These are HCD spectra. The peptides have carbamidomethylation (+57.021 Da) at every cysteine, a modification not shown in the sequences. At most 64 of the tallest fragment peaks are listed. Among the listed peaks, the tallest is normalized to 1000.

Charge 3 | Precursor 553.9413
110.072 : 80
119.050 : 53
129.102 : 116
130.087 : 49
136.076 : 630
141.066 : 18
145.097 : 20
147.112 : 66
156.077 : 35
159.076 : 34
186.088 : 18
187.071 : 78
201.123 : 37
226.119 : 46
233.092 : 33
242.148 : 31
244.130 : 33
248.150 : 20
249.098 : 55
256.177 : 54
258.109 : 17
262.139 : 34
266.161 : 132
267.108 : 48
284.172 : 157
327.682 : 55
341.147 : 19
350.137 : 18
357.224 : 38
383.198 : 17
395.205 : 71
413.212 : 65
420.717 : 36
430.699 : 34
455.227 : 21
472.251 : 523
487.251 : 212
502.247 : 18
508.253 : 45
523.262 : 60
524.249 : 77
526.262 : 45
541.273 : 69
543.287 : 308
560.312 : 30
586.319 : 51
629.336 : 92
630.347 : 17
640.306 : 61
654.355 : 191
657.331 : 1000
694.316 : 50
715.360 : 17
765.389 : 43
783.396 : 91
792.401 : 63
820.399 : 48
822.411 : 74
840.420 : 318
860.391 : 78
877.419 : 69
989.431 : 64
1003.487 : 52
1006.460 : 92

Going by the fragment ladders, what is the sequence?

The precursor appears at m/z 553.9413 with charge 3+; its neutral mass is 1658.802 Da.

Starting from water plus a proton (19.018), the y series reads from the C-terminus:
y1 147.112: +128.094 = K
y2 284.172: +137.060 = H
y3 413.212: +129.040 = E
y4 541.273: +128.061 = Q
y5 654.355: +113.082 = L/I
y6 783.396: +129.041 = E
y7 840.420: +57.024 = G
y8 1003.487: +163.067 = Y
From the last y ion up to MH+: 656.32 = an unread stretch

b series from the N-terminal end, starting value H+ (1.007):
b2 256.177: +255.170 = a gap that fits R + V (order open)
b3 357.224: +101.047 = T
b4 472.251: +115.027 = D
b5 543.287: +71.036 = A
b6 657.331: +114.044 = N
b7 820.399: +163.068 = Y
b8 877.419: +57.020 = G
b9 1006.460: +129.041 = E

Partial sequence: [255.170]TDANYGELQEHK. L stands for leucine or isoleucine, which have the same mass.

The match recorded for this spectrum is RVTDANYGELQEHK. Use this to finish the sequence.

255.170 Da is RV, whose residues add up to 255.170.
Its calculated mass is 1658.801 Da, and the precursor gives 1658.802.

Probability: 99%
Interpreted peaks:
657.331 b6
136.076 imm(Y)
472.251 b4
840.420 y7
543.287 b5
654.355 y5
284.172 y2
266.161 y2-H2O
129.102 y1-H2O
629.336 a6
1006.460 b9
783.396 y6
110.072 imm(H)
187.071 internal-DA
860.391 b8-NH3
524.249 y4-NH3
822.411 y7-H2O
395.205 y3-H2O
541.273 y4
877.419 b8
147.112 y1
413.212 y3
989.431 b9-NH3
792.401 a7
640.306 b6-NH3
523.262 y4-H2O
327.682 y5++
249.098 internal-EH-H2O
256.177 b2
1003.487 y8
694.316 y12-NH3++
130.087 y1-NH3
820.399 b7
267.108 internal-EH
526.262 b5-NH3
508.253 internal-LQEH
765.389 y6-H2O
357.224 b3
201.123 internal-VT
420.717 y7++
159.076 internal-DA-CO
430.699 b8-NH3++
242.148 internal-LQ
455.227 b4-NH3
186.088 internal-AN
502.247 y8++
350.137 internal-YGE
258.109 internal-QE
383.198 y6-H2O++